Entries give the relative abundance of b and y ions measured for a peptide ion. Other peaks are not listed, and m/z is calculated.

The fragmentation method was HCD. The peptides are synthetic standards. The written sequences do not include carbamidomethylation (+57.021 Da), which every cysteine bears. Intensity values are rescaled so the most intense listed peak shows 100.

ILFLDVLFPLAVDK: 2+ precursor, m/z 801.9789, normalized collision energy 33
147.113 5 y1
227.175 91 b2
262.140 5 y2
361.208 14 y3
374.244 36 b3
432.245 16 y4
602.355 8 b5
642.382 100 y6
789.451 54 y7
902.535 49 y8
1001.603 20 y9
1116.630 46 y10
1229.714 17 y11
1376.782 19 y12

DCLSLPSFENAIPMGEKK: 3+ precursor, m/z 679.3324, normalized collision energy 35
147.113 19 y1
275.208 17 y2
276.065 88 b2
345.186 7 y6²⁺
389.149 11 b3
404.250 2 y3
461.272 10 y4
476.181 9 b4
494.268 1 y9²⁺
589.265 2 b5
592.312 5 y5
632.324 4 y11²⁺
675.840 4 y12²⁺
689.365 100 y6
724.366 50 y13²⁺
780.908 6 y14²⁺
802.449 12 y7
824.424 3 y15²⁺
873.486 7 y8
880.966 2 y16²⁺
987.529 9 y9
1116.572 6 y10
1263.640 2 y11

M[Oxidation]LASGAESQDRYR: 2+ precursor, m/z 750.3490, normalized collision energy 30
175.119 25 y1
261.127 42 b2
332.164 28 b3
338.182 17 y2
412.704 32 y6²⁺
494.283 100 y3
541.255 16 y9²⁺
584.771 22 y10²⁺
620.289 18 y11²⁺
676.831 16 y12²⁺
1006.415 16 b10
1168.534 18 y10
1239.571 13 y11
1325.579 11 b12

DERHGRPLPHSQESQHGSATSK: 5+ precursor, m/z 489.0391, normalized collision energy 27
147.113 42 y1
234.145 15 y2
335.193 9 y3
344.175 38 y7²⁺
353.521 19 b9³⁺
376.183 13 b6²⁺
399.207 35 b10³⁺
406.230 10 y4
416.193 15 y12³⁺
428.218 14 b11³⁺
481.252 50 b8²⁺
493.262 39 y5
513.919 28 b13³⁺
516.241 15 y10²⁺
529.778 39 b9²⁺
542.929 18 b14³⁺
550.283 100 y6
564.276 27 y16³⁺
580.271 14 y11²⁺
585.615 47 b15³⁺
598.308 50 b10²⁺
623.787 54 y12²⁺

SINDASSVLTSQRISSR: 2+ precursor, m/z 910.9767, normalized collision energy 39
175.119 44 y1
201.123 28 b2
262.151 9 y2
315.166 12 b3
349.183 10 y3
430.193 16 b4
462.267 15 y4
501.230 9 b5
573.833 7 y10²⁺
660.865 12 y12²⁺
696.384 100 y13²⁺
753.897 9 y14²⁺
810.919 11 y15²⁺

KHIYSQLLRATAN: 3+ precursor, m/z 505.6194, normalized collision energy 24
133.061 66 y1
204.098 13 y2
266.161 4 b2
271.658 1 b4²⁺
305.146 2 y3
315.174 2 b5²⁺
323.188 2 y6²⁺
376.183 2 y4
379.203 15 b6²⁺
379.245 6 b3
435.745 19 b7²⁺
443.759 1 y8²⁺
487.275 2 y9²⁺
492.287 5 b8²⁺
532.284 15 y5
542.309 5 b4
568.807 2 y10²⁺
570.338 7 b9²⁺
605.856 8 b10²⁺
625.349 1 y11²⁺
629.341 5 b5
645.368 31 y6
656.380 34 b11²⁺
691.899 100 b12²⁺
693.878 3 y12²⁺
757.399 12 b6
758.452 17 y7
870.483 6 b7
886.510 1 y8
973.543 1 y9

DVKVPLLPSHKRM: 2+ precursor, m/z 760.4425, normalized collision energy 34
150.058 1 y1
215.103 3 b2
306.159 1 y2
343.198 10 b3
378.203 1 y6²⁺
434.254 1 y3
434.745 2 y7²⁺
442.266 38 b4
491.287 1 y8²⁺
539.319 1 b5
539.813 10 y9²⁺
571.313 1 y4
589.347 2 y10²⁺
652.403 1 b6
653.395 2 y11²⁺
658.345 1 y5
702.929 1 y12²⁺
755.398 21 y6
765.487 1 b7
868.482 5 y7
981.566 3 y8
1078.619 100 y9
1177.687 9 y10
1305.782 1 y11